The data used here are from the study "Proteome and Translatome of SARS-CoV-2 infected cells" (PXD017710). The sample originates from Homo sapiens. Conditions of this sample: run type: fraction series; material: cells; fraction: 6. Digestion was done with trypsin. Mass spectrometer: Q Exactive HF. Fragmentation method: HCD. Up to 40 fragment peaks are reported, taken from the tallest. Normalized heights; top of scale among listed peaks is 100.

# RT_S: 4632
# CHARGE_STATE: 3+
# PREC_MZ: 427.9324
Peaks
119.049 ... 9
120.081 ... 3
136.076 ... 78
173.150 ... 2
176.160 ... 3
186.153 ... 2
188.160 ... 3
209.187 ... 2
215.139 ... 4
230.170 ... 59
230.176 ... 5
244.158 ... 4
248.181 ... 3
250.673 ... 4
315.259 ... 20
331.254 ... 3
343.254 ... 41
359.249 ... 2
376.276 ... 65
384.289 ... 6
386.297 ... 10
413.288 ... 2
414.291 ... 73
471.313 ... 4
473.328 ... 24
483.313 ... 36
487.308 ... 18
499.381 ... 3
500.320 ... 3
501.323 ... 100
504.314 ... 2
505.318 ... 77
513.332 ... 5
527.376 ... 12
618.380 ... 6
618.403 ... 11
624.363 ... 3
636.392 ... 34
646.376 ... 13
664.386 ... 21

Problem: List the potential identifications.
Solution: [+229.1629]-LASYLEK[+229.1629]
Assignment confidence: confident

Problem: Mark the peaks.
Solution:
imm. Y: 136.076
cleaved tag: 230.170
y2-H2O++: 244.158
a1: 315.259
b1: 343.254
y1-NH3: 359.249
y1: 376.276
a2: 386.297
b2: 414.291
a3: 473.328
b3-H2O: 483.313
y2-H2O: 487.308
b3: 501.323
y2: 505.318
y3: 618.403
a4: 636.392
b4-H2O: 646.376
b4: 664.386

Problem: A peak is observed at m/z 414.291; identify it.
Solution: That peak, m/z 414.291, is b2: the first 2 residues (LA), charge 1+.

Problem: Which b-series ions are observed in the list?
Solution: b1, b2, b3 and b4.

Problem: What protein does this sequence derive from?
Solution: Keratin, type I cuticular Ha1 (KRT31, Q15323), residues 67 to 73 (other genes whose proteins hold it: 7).

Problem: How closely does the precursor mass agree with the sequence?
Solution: The calculated m/z is 427.9321, so the error is +0.6 ppm.